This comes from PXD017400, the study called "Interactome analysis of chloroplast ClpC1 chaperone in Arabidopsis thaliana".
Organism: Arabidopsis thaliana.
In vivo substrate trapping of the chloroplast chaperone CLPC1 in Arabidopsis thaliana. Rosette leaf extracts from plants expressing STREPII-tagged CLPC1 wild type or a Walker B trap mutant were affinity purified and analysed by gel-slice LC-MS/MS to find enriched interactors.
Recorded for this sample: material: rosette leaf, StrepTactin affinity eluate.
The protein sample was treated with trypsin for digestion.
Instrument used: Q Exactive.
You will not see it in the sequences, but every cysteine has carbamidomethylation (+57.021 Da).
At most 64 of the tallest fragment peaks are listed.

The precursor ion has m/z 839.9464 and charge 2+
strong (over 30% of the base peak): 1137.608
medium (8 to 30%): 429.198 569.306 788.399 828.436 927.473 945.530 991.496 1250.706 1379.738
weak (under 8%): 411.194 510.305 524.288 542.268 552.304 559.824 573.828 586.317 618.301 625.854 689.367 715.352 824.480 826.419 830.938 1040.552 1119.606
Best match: EAVELPLTHHELYK [99%]
Mods: none
Elemental formula: C77H119N19O23
Share of listed intensity explained: 78%
Neutral mass: 1677.878 Da
Order not shown by the fragments: E1-V3, E11-K14
Annotation: {"y4": 552.304, "y5": 689.367, "y6": 826.419, "y7": 927.473, "y8": 1040.552, "y9": 1137.608, "y9++": 569.306, "y10": 1250.706, "y10++": 625.854, "y11": 1379.738, "b4": 429.198, "y9-H2O": 1119.606, "b4-H2O": 411.194, "parent-H2O++": 830.938, "int(PLTHHE)": 715.352}